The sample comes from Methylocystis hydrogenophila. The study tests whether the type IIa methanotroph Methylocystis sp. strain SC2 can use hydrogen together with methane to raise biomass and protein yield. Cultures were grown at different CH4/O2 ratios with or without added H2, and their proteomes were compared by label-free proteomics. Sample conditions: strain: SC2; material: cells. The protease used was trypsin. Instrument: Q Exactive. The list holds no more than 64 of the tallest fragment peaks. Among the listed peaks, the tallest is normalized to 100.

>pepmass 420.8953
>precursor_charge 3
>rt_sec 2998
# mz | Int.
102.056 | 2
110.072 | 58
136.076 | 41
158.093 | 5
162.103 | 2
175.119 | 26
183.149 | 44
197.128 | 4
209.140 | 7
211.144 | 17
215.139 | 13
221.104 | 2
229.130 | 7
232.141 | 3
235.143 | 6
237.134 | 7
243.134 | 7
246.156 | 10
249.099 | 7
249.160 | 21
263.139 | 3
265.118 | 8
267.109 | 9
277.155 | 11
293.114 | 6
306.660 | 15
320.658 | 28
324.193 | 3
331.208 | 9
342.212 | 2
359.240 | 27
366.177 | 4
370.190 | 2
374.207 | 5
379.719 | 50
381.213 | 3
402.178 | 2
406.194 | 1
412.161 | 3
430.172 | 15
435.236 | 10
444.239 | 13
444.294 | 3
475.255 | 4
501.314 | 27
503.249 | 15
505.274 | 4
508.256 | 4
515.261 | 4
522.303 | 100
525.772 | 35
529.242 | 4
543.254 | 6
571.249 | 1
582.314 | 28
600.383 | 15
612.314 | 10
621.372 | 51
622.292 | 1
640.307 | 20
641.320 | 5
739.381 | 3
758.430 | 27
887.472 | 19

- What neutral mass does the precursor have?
  1259.664 Da [(m/z − 1.00728) × 3].

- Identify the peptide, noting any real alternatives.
    PLYEHVYLAR [confident]

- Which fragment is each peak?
  522.303 [y4], 110.072 [immonium H], 621.372 [y5], 379.719 [y6 2+], 183.149 [a2], 136.076 [immonium Y], 525.772 [y8 2+], 320.658 [b5 2+], 582.314 [y9 2+], 359.240 [y3], 758.430 [y6], 175.119 [y1], 249.160 [int LY-CO], 640.307 [b5], 887.472 [y7], 211.144 [b2], 430.172 [int YEH], 503.249 [b4], 444.239 [y7 2+], 277.155 [int LY], 612.314 [a5], 246.156 [y2], 435.236 [y7-H2O 2+], 267.109 [int EH], 265.118 [int YE-CO], 237.134 [int HV], 249.099 [int EH-H2O], 229.130 [y2-NH3], 209.140 [int HV-CO], 293.114 [int YE], 235.143 [int VY-CO], 543.254 [int LYEH], 374.207 [b3], 158.093 [y1-NH3], 529.242 [int YEHV], 366.177 [int EHV], 505.274 [y4-NH3], 475.255 [a4], 412.161 [int YEH-H2O], 263.139 [int VY], 739.381 [b6], 342.212 [y3-NH3], 102.056 [immonium E], 370.190 [b6 2+], 406.194 [int LYE], 622.292 [b5-H2O]

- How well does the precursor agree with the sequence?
  Referenced to the computed m/z of 420.8960, the error is -1.7 ppm.